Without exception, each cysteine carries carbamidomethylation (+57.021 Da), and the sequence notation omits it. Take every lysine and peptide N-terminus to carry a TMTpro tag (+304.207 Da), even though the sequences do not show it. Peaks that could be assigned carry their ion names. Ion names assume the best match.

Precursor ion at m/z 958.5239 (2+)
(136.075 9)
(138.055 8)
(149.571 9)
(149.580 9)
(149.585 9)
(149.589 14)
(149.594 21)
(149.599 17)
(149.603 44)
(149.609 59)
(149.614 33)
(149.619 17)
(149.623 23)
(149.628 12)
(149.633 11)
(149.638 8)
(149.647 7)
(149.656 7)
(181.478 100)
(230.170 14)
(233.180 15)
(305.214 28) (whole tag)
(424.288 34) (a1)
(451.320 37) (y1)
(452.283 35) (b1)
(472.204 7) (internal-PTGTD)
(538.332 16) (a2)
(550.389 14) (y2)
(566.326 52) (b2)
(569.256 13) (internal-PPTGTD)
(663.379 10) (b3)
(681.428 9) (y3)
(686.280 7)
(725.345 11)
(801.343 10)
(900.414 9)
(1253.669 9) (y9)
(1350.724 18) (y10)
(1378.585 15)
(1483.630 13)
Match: FNPPTGTDTMVK - 99%
PTMs: only the fixed ones | Calculated mass: 1915.0370 Da | Matched intensity: 36% | Bond coverage: 6 of 11 | Neutral mass: 1915.033 Da

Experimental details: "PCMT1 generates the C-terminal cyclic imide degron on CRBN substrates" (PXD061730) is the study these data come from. The study covers Homo sapiens and Mus musculus. The sample: run type: fraction series; material: hippocampus; tmt channels: wild type and Crbn knockout mice (4 each); fraction: 14. Cleavage enzyme: trypsin. Fragmentation by HCD; spectra measured on Orbitrap Eclipse.